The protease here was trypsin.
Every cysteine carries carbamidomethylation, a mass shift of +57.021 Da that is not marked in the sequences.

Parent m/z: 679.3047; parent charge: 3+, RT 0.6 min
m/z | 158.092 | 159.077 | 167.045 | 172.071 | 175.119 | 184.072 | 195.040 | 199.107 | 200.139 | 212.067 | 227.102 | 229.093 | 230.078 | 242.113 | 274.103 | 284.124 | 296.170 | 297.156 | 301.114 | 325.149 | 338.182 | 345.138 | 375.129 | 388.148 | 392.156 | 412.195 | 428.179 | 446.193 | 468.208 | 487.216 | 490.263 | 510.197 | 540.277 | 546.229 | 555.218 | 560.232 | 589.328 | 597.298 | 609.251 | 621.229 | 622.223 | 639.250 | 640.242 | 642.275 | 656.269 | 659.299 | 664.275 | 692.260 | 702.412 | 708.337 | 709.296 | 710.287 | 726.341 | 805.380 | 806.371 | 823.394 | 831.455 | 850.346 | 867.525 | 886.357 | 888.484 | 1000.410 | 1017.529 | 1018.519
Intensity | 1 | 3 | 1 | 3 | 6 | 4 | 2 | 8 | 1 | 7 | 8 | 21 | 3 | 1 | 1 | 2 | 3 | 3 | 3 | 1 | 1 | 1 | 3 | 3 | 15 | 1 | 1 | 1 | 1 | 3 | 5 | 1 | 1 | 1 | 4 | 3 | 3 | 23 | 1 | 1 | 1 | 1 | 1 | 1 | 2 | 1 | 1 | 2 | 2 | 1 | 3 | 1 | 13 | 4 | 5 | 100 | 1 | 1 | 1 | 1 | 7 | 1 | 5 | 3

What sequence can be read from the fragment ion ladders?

The precursor appears at m/z 679.3047 with charge 3+; its neutral mass is 2034.892 Da.

The y-ion series, read from the C-terminus, with a start of 19.018 (water plus a proton):
y1 175.119: +156.101 = R
y2 338.182: +163.063 = Y
y4 540.277: +202.095 = a gap (could be A + M, or T + T, in either order)
y5 597.298: +57.021 = G
y6 726.341: +129.043 = E
y7 823.394: +97.053 = P
Gap from the last y ion to MH+: 1212.51 = a stretch of undetermined residues

b series, read from the N-terminus, starting from a proton (1.007):
b2 229.093: +228.086 = a gap (could be M + P, or N + N, in either order)
b3 392.156: +163.063 = Y
b4 555.218: +163.062 = Y
b5 656.269: +101.051 = T
b(n) 1000.410: +344.141 = a stretch of undetermined residues

Between the cleavages of b 1000.410 and y 823.394, by the precursor mass: 213.10 = a gap (could be G + R, or N + V, in either order)

These steps get as far as <228.086>YYT<344.141><213.10>PEG<202.095>YR, leaving the gaps open.

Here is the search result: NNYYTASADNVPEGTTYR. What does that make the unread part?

228.086 = NN (calculated 228.086)
344.141 = ASAD (calculated 344.133)
213.10 = NV (calculated 213.111)
202.095 = TT (calculated 202.095)
Its calculated mass is 2034.892 Da, and the precursor gives 2034.892.

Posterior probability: 0.99
Fragment matches: y1-NH3 158.092, int(AS) 159.077, y1 175.119, int(PE-CO) 199.107, b2-NH3 212.067, int(PE) 227.102, b2 229.093, int(DN) 230.078, int(SAD) 274.103, int(PEG) 284.124, int(ADN) 301.114, y2 338.182, int(ASAD) 345.138, b3-NH3 375.129, int(SADN) 388.148, b3 392.156, int(YYT) 428.179, y4 540.277, b4 555.218, y5 597.298, b5 656.269, y6-H2O 708.337, b6-H2O 709.296, y6 726.341, y7-H2O 805.380, y7-NH3 806.371, y7 823.394, b9 1000.410